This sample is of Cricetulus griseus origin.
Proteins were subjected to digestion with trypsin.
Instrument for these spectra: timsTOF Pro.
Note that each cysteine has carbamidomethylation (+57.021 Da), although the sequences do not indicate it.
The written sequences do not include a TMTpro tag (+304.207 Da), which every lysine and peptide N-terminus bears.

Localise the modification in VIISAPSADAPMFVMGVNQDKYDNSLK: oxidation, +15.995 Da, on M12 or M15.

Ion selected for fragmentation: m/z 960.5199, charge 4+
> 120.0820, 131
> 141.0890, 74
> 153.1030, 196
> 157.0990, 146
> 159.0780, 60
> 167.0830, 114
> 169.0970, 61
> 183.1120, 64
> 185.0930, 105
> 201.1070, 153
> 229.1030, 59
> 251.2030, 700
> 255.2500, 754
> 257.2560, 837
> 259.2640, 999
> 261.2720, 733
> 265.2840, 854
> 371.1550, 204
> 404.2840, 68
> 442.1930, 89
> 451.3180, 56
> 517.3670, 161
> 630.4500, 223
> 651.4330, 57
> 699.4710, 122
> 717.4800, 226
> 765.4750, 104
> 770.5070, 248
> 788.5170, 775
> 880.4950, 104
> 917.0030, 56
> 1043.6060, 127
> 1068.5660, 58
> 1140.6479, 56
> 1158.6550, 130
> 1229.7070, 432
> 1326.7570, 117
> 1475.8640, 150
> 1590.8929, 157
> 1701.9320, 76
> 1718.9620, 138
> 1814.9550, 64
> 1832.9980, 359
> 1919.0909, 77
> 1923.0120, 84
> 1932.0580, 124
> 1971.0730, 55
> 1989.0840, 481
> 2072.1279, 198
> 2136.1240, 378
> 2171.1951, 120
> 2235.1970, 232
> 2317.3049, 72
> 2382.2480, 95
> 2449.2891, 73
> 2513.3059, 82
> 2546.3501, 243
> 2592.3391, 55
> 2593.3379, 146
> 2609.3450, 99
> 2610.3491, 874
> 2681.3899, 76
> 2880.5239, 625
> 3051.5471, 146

y13 at 2136.1240, y14 at 2235.1970 and y15 at 2382.2480: consistent with M15, not with M12. The site is M15: VIISAPSADAPMFVM[Oxidation]GVNQDKYDNSLK.

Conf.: 0.98
Matched peaks: Imm-F (120.0820); int(SA) (159.0780); int(PS-18) (167.0830); int(AP) (169.0970); int(PS) (185.0930); int(PSAD) (371.1550); b1 (404.2840); int(PSADA) (442.1930); y1 (451.3180); b2 (517.3670); b3 (630.4500); y3 (651.4330); b4-18 (699.4710); b4 (717.4800); y4 (765.4750); b5-18 (770.5070); b5 (788.5170); y5 (880.4950); y10(2+) (917.0030); y13(2+) (1068.5660); b9-18 (1140.6479); b9 (1158.6550); b10 (1229.7070); b11 (1326.7570); y7 (1475.8640); y8 (1590.8929); y9-17 (1701.9320); y9 (1718.9620); y10 (1832.9980); y11 (1932.0580); y12-18 (1971.0730); y12 (1989.0840); y13-64 (2072.1279); y13 (2136.1240); y14-64 (2171.1951); y14 (2235.1970); y15 (2382.2480); y16-64 (2449.2891); y16 (2513.3059); y17-64 (2546.3501); y17-18 (2592.3391); y17-17 (2593.3379); y17 (2610.3491); y18 (2681.3899); y22 (3051.5471)